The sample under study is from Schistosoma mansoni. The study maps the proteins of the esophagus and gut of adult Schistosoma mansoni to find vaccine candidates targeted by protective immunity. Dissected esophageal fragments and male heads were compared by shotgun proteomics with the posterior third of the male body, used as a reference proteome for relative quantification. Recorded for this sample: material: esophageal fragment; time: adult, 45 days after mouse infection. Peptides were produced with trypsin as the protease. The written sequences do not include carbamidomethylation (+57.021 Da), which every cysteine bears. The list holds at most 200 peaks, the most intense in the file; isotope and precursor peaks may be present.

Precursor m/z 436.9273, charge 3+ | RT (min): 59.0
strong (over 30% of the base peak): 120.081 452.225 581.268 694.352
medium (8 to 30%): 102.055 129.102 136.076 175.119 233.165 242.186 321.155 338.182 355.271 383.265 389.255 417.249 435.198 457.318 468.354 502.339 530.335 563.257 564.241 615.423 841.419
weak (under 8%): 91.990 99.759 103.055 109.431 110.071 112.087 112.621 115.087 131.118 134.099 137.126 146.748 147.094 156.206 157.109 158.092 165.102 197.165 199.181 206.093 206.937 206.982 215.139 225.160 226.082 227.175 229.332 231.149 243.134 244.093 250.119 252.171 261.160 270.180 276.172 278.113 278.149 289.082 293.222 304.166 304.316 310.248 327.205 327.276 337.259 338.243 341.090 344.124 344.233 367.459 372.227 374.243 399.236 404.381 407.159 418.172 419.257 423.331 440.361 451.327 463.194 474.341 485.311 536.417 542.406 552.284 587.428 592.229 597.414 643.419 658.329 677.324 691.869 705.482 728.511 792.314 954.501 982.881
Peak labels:
y(1)+ +R 175.119
y(2)+ +Y 338.182
y(3)+ +N 452.225
y(4)+ +E 581.268
y(5)+ +L 694.352
y(6)+ +F 841.419
y(7)+ +I 954.501
y(9)+++ +KL 399.236
b(2)+ +LK 242.186
b(3)+ +L 355.271
b(4)+ +I 468.354
b(5)+ +F 615.423
b(6)+ +L 728.511
y(1)-H2O+ 157.109
y(1)-NH3+ 158.092
y(2)-NH3+ 321.155
y(3)-NH3+ 435.198
y(4)-H2O+ 563.257
y(4)-NH3+ 564.241
y(5)-NH3+ 677.324
b(2)-NH3+ 225.160
b(3)-H2O+ 337.259
b(3)-NH3+ 338.243
b(4)-NH3+ 451.327
b(5)-H2O+ 597.414
a(3)+ 327.276
a(4)+ 440.361
a(5)+ 587.428
int LI-CO 199.181
int LE-CO 215.139
int EN-H2O 226.082
int LI 227.175
int IF-CO 233.165
int LE 243.134
int EN 244.093
int NY-CO 250.119
int IF 261.160
int NY 278.113
int LIF 374.243
int ENY 407.159
int KLIF 502.339
imm(E) 102.055
imm(R-NH3) 112.087
imm(F) 120.081
imm(Y) 136.076
Leading candidate: LKLIFLENYR (confident, 98%)
Modified residues: none; Precursor error: -0.1 ppm; Matched intensity: 75%; Bond coverage: 9 of 9; Measured neutral mass: 1307.760 Da; Order not shown by the fragments: none